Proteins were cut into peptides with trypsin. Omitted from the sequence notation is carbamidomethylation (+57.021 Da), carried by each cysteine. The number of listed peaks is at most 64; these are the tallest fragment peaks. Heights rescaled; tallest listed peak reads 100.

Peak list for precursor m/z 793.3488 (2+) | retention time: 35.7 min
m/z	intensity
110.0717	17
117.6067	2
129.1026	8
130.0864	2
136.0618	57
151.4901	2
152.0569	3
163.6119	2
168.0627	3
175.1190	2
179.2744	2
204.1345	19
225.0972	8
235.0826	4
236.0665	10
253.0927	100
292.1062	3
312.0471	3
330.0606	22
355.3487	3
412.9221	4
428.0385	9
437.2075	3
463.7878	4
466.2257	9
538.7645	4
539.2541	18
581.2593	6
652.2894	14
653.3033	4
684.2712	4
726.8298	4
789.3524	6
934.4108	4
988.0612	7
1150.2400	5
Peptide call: DHTSDQLHADFDGK - 99%
Chemical formula: C66H96N20O26 | Calculated monoisotopic mass: 1584.6805 Da | Error: +1.6 ppm | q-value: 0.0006 | Observed mass: 1584.683 Da
Fragment annotation: y2 (204.13) | y4 (466.23) | y5 (581.26) | y6 (652.29) | y7 (789.35) | b2 (253.09) | b6 (684.27) | b8 (934.41) | y1-H2O (129.10) | y1-NH3 (130.09) | y13-H2O²⁺ (726.83) | b2-H2O (235.08) | a2 (225.10) | H immonium (110.07)